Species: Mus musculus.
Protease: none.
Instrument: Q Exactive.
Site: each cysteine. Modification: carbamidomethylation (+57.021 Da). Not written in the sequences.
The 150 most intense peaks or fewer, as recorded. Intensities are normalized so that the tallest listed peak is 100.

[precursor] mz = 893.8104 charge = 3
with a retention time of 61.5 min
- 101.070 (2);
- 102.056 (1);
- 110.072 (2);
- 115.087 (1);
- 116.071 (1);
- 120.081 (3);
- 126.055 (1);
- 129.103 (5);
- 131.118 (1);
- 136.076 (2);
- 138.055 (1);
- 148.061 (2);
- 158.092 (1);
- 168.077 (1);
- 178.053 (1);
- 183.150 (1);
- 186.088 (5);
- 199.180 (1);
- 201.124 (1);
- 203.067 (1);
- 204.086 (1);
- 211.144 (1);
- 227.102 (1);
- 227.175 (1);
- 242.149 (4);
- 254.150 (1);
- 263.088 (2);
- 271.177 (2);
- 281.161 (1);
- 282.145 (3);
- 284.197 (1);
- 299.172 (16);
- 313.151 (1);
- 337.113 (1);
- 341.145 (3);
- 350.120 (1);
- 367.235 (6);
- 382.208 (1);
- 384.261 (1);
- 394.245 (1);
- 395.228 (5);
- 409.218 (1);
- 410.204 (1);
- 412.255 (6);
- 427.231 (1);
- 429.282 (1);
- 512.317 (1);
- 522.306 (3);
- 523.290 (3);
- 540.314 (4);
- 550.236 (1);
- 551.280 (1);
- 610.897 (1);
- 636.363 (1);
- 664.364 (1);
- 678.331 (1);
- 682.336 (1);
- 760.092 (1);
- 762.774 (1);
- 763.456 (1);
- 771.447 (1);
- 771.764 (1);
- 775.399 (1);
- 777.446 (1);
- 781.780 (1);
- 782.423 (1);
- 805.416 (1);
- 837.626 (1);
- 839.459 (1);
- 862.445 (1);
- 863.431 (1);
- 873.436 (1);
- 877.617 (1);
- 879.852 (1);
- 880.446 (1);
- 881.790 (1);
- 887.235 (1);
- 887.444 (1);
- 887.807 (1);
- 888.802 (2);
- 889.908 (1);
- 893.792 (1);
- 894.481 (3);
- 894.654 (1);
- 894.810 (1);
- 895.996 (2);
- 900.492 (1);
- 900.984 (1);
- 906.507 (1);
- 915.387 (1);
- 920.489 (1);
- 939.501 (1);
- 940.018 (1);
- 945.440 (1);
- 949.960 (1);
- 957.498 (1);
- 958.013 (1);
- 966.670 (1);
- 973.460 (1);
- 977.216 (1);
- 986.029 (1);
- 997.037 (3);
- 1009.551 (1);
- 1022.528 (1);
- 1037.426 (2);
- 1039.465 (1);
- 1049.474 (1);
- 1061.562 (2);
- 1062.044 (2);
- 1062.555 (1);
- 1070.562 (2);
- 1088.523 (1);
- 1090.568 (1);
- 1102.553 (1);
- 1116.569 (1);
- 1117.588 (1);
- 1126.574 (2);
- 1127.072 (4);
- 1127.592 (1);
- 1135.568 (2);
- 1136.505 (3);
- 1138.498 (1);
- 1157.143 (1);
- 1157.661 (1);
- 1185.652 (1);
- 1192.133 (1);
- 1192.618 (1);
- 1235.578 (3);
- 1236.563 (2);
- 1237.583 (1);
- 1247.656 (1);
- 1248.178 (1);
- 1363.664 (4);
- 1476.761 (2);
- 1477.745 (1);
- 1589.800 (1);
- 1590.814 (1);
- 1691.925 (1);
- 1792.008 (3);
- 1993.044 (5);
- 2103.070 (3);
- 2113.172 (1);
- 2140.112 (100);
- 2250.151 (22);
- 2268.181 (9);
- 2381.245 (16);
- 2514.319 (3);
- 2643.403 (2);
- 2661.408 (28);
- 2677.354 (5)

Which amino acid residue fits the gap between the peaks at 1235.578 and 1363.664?
The observed gap, 128.086, agrees with the residue mass of lysine (K), 128.095.

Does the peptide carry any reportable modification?
No reportable modification.

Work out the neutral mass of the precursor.
2678.409 Da, found by subtracting 1.00728 from the m/z and multiplying the difference by 3.

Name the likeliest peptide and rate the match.
- QGLLQPENPLLLKVVSRDETVSDE | 99%

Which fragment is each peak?
  101.070 a1
  102.056 immonium E
  148.061 y1
  158.092 a2
  168.077 b2-H2O
  183.150 PL-CO internal
  186.088 b2
  199.180 LL-CO internal
  201.124 TV internal
  203.067 SD internal
  211.144 PL internal
  227.102 PE internal
  227.175 LL internal
  242.149 LQ internal
  263.088 y2
  271.177 a3
  281.161 b3-H2O
  282.145 b3-NH3
  284.197 GLL internal
  299.172 b3
  341.145 PEN internal
  350.120 y3
  384.261 a4
  394.245 b4-H2O
  395.228 b4-NH3
  412.255 b4
  512.317 a5
  522.306 b5-H2O
  523.290 b5-NH3
  540.314 b5
  550.236 y5
  551.280 PENPL internal
  664.364 PENPLL internal
  682.336 y12²⁺
  763.456 b14-H2O²⁺
  862.445 b8-H2O
  863.431 b8-NH3
  880.446 b8
  887.807 precursor-H2O³⁺
  900.492 y16²⁺
  1061.562 y19-H2O²⁺
  1062.044 y19-NH3²⁺
  1062.555 y19-NH3²⁺ isotope
  1070.562 y19²⁺
  1136.505 y10
  1157.143 b21-NH3²⁺
  1185.652 b11-H2O
  1235.578 y11
  1363.664 y12
  1476.761 y13
  2113.172 b19-NH3
  2140.112 y19
  2250.151 y20-H2O
  2268.181 y20
  2381.245 y21